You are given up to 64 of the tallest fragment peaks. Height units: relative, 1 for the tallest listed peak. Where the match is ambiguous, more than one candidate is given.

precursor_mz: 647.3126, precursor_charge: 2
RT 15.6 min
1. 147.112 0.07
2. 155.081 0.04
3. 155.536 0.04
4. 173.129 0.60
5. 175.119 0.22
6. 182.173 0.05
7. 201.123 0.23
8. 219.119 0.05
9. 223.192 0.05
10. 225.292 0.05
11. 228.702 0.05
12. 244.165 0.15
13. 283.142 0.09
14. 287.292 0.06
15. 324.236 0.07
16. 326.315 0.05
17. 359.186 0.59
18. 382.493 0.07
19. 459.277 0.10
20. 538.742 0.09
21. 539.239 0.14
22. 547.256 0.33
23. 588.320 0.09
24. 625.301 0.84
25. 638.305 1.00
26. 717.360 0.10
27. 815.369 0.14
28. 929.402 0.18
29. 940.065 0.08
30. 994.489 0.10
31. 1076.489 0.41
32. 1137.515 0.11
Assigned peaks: 638.305 prec-18(2+); 173.129 a2; 359.186 y5(2+); 1076.489 y8-17; 547.256 y8(2+); 201.123 b2; 175.119 y1; 929.402 y7-17; 815.369 y6-17; 717.360 y5; 459.277 y3; 538.742 y8-17(2+); 588.320 y4
Peptide: TVFNDEEQRR (confidence 98%)
Formula: C53H84N18O20 | Theoretical neutral mass: 1292.6109 Da | Bond coverage: 5 of 9 | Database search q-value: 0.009 | Precursor neutral mass: 1292.611 Da | Order not fixed by the main ion series: T1-V2, F3-D5, Q8-R9

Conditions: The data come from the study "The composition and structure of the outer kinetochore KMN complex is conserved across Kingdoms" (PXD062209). The material is from Arabidopsis thaliana. Sample conditions: material: cell suspension culture; extract: GSrhino affinity purification, on-bead digest. Protease used: trypsin. Recorded on Q Exactive.